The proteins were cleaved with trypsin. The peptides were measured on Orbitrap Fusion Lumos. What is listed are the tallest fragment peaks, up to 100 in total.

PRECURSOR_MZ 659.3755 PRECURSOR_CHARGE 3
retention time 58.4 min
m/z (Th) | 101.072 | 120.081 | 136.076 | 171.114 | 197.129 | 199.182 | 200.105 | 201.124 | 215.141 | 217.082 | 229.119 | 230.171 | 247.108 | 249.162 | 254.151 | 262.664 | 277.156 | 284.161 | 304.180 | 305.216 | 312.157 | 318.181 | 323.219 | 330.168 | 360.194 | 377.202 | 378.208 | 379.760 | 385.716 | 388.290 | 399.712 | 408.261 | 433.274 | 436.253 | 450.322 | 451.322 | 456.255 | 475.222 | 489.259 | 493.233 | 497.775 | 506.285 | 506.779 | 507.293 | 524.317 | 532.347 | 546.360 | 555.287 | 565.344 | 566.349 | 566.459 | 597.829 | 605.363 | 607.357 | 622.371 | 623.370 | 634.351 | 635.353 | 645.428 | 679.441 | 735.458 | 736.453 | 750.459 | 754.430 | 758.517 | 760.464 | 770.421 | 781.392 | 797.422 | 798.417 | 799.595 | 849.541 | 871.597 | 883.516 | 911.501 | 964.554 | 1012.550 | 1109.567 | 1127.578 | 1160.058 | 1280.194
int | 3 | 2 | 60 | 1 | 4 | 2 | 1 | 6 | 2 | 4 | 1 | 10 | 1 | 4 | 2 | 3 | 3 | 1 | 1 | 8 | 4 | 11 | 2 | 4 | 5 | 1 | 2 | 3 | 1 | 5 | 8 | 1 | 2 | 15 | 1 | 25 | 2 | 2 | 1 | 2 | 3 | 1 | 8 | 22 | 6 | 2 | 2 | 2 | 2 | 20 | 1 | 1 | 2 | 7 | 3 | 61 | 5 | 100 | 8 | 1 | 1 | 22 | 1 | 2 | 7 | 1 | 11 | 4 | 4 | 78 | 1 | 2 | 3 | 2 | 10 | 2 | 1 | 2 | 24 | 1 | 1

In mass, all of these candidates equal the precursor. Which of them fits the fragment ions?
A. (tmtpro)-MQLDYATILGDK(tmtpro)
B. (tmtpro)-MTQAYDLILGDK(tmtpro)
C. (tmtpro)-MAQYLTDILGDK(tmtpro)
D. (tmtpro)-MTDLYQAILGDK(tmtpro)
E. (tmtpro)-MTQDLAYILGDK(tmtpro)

C - (tmtpro)-MAQYLTDILGDK(tmtpro). Ion types: b and y; matched: 7 for A, 7 for B, 12 for C, 7 for D and 7 for E.

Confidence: very strong
Fragment matches: 101.072 [immonium Q] | 136.076 [immonium Y] | 171.114 [internal LG] | 197.129 [internal LT-H2O] | 200.105 [internal AQ] | 201.124 [internal DI-CO] | 215.141 [internal LT] | 217.082 [internal TD] | 229.119 [internal DI] | 249.162 [internal YL-CO] | 277.156 [internal YL] | 305.216 [intact tag] | 312.157 [internal LTD-H2O] | 330.168 [internal LTD] | 408.261 [a1] | 436.253 [b1] | 451.322 [y1] | 493.233 [internal YLTD] | 507.293 [b2] | 566.349 [y2] | 605.363 [y3-H2O] | 607.357 [a3] | 623.370 [y3] | 635.353 [b3] | 736.453 [y4] | 770.421 [a4] | 781.392 [b4-NH3] | 798.417 [b4] | 849.541 [y5] | 911.501 [b5] | 1012.550 [b6] | 1109.567 [b7-H2O] | 1127.578 [b7]